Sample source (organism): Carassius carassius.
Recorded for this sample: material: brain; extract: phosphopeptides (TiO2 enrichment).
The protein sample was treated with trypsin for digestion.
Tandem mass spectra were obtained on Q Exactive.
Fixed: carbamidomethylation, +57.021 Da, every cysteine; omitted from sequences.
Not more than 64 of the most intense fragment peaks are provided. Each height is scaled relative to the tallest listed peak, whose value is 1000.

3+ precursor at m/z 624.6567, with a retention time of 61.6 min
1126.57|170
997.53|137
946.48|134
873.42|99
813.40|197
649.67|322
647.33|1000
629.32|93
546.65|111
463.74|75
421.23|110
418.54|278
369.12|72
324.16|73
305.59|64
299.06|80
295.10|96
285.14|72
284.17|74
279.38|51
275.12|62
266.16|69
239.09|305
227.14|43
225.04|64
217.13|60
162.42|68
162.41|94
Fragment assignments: y2 at 284.17, y3 at 421.23, y5 at 647.33, y5(2+) at 324.16, y8 at 946.48, b7 at 813.40, b8(2+) at 463.74, b9 at 997.53, b10 at 1126.57, y2-H2O at 266.16, y5-H2O at 629.32, internal-HH at 275.12, internal-FH at 285.14
Sequences that fit:
- NPFFHGIIAEVPEHHK, fairly high, 90%
Modifications: none | Chemical formula: C88H126N24O22 | Calculated monoisotopic mass: 1870.9479 Da | Precursor error: +0.2 ppm | Explained intensity: 56% | Bonds covered: 7 of 15 | Precursor neutral mass: 1870.948 Da | Stretches of unproven order: N1-I7, P12-E13, H15-K16